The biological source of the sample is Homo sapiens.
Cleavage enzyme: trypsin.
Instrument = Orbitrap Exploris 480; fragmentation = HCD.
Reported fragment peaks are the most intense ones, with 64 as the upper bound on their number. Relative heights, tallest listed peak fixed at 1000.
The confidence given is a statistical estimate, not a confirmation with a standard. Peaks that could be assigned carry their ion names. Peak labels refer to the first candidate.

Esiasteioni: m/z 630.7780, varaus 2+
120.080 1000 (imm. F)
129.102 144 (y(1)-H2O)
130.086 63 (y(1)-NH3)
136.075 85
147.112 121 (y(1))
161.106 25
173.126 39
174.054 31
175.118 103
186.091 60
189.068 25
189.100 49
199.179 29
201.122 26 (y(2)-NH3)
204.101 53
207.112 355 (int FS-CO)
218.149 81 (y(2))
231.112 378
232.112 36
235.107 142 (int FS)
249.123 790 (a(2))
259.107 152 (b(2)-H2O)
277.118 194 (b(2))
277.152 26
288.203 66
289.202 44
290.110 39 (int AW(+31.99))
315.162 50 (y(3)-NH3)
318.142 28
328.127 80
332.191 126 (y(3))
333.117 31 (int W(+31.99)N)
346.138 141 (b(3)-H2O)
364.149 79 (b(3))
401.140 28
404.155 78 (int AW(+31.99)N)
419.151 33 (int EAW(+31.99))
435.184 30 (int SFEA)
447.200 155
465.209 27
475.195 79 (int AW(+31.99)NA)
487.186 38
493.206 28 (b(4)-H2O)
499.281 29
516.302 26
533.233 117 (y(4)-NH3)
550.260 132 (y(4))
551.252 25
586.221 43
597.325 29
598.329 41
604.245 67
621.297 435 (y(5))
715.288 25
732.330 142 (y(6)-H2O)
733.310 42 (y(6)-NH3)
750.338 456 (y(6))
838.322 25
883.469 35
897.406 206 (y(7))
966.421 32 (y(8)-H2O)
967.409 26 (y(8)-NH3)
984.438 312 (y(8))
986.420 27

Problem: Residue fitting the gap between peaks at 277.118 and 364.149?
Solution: Gap of 87.031 observed, consistent with residue mass 87.032 for serine (S).

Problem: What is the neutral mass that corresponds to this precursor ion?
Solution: The calculation (m/z − 1.00728) × 2 returns 1259.541 Da.

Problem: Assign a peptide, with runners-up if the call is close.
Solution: EFSFEAW(+31.99)NAK
How sure: very likely, 90%
Other contenders: none close

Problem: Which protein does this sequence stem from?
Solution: General transcription factor II-I (GTF2I, P78347), residues 720 to 729.